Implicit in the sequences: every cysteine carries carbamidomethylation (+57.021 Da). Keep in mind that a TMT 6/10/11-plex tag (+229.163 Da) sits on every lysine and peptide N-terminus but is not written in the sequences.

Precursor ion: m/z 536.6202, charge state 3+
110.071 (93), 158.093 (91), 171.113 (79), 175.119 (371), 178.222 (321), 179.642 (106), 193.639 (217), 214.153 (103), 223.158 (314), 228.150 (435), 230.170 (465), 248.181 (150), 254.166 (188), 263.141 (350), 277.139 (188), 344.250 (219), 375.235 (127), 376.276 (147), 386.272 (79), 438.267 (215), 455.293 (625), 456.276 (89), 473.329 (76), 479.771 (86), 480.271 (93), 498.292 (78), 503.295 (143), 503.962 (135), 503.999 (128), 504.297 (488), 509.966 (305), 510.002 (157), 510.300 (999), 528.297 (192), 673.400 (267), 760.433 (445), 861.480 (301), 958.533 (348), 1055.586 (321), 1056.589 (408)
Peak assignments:
175.119 → y1
375.235 → y3
503.295 → y4
673.400 → y6
760.433 → y7
861.480 → y8
958.533 → y9
479.771 → y9++
1055.586 → y10
528.297 → y10++
386.272 → b1
193.639 → b1++
277.139 → b2++
158.093 → y1-NH3
455.293 → b2-H3PO4
228.150 → b2-H3PO4++
504.297 → b8-H3PO4++
503.962 → precursor-H3PO4+++
171.113 → GL internal
230.170 → cleaved tag
480.271 → y9++ isotope
1056.589 → y10 isotope
Rank 1: RS[Phospho]PPTSGLQSLR
Match probability: 0.99
Chemical formula: C62[13C]4H116N20[15N]O23P | Calculated mass: 1606.8395 Da | From protein: Fos-related antigen 2 (Fosl2, P47930) | Location: 199-210 | Organism: Mus musculus | Residues the ladder does not order: G7-L8, S10-L11

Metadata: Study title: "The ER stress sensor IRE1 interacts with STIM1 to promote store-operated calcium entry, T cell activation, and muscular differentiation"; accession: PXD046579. The sample was obtained from Mus musculus. Conditions of this sample: strain: mouse embryonic fibroblasts; material: cells; medium: 25 mM glucose medium; extract: Fe-NTA phosphopeptide enrichment; mixed genotypes: IRE1 knockout and IRE1 knockout with IRE1-HA re-expression. enzyme=trypsin. Acquisition: HCD on Orbitrap Fusion Lumos.